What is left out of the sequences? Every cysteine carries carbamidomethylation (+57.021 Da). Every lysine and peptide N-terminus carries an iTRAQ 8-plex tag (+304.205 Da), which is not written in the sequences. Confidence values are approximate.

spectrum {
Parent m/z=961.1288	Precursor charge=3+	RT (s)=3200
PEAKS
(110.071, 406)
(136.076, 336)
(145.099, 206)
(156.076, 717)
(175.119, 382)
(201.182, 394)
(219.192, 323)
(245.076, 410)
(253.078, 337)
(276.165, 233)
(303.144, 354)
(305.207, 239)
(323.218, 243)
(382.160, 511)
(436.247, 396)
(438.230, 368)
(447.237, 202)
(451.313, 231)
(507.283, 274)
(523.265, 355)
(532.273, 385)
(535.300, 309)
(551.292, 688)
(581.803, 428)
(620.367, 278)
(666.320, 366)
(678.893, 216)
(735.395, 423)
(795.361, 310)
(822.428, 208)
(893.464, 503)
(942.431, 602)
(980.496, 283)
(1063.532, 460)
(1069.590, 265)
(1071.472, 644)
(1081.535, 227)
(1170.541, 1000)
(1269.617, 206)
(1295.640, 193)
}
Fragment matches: 175.119 is y1, 245.076 is internal DE, 276.165 is y2, 436.247 is b1, 507.283 is b2, 551.292 is y4, 620.367 is b3, 666.320 is y5, 735.395 is b4, 795.361 is y6, 822.428 is b5, 893.464 is b6, 942.431 is y7, 980.496 is b7, 1063.532 is b8-18, 1071.472 is y8, 1081.535 is b8, 1170.541 is y9, 1269.617 is y10, 1295.640 is b10
Proposed peptide: MALDSASTVDESTVVEFEDFQTR
Assignment confidence: 0.99
Molecular formula: C116[13C]7H193N30[15N]O46S; Mass error: +0.1 ppm; Backbone bonds with an ion: 18 of 22; Precursor neutral mass: 2880.365 Da; Specificity: one end was not made by the enzyme; Order not shown by the fragments: V9-D10, E11-T13, F20-Q21

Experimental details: The sample is from Penaeus vannamei. Sample conditions: material: hepatopancreas; treatment: white spot syndrome virus infection; time: 12 h post infection. Protein digestion was performed with trypsin. The mass spectrometer was Q Exactive HF.